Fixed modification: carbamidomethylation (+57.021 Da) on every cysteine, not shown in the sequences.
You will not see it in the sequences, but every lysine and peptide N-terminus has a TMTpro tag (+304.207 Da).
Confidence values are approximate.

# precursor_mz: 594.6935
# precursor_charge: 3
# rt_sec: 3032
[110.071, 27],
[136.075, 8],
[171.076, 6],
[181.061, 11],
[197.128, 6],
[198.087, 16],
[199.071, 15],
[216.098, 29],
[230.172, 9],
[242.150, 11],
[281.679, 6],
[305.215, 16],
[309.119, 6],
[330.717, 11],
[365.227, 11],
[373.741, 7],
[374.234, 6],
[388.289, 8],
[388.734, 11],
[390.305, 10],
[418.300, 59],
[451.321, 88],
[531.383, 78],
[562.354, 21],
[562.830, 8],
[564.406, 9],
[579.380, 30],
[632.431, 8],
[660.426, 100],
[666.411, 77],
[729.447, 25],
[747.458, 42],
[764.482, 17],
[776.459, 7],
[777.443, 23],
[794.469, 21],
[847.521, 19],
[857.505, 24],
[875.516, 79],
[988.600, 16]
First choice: LLESQLQSQK, 0.99
Monoisotopic mass: 1781.0544 Da
Matched intensity: 83%
Protein match: Unconventional myosin-Va (MYO5A, Q9Y4I1)
Residues: 1348-1357
Species: Homo sapiens
Fragment matches: b3 (660.43); y1 (451.32); b5 (875.52); b2 (531.38); y3 (666.41); b1 (418.30); b4 (747.46); y2 (579.38); int SQ (216.10); b4-H2O (729.45); b5-H2O (857.51); y4-NH3 (777.44); y4 (794.47); y2-NH3 (562.35); a5 (847.52); tag ion (305.22); b6 (988.60); int SQ-H2O (198.09); int QL (242.15); y4-H2O^2 (388.73); a1 (390.31); a3 (632.43); y4-H2O (776.46); y2-NH3^2 (281.68)

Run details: The sample under study is from Homo sapiens. Conditions of this sample: material: cells. enzyme=trypsin. Fragmented by HCD.